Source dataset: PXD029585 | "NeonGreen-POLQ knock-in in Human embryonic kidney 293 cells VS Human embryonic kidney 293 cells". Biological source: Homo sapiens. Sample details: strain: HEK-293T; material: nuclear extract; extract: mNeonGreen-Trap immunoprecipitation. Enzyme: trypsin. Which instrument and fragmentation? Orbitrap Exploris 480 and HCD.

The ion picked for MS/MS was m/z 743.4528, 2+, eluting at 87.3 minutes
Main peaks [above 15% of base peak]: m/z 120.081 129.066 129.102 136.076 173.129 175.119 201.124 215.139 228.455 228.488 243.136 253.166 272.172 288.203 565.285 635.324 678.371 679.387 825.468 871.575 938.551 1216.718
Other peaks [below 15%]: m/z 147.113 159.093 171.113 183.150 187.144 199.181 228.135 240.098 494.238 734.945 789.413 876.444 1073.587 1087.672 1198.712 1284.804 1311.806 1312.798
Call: LRECLPLIIFLR [almost certain]
Calculated monoisotopic mass: 1484.8901 Da
Intensity explained: 37%
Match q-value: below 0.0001
Source protein: Small ribosomal subunit protein eS4, X isoform (RPS4X, P62701)
Protein's organism: Homo sapiens
Measured neutral mass: 1484.891 Da
Fragment matches:
- Imm-F, 120.081
- y1, 175.119
- b2-NH3, 253.166
- y2, 288.203
- parent-NH3++, 734.945
- b7, 825.468
- y7, 871.575
- b8, 938.551
- y9, 1087.672
- b10, 1198.712
- y10, 1216.718
- b11, 1311.806
- b11 13C, 1312.798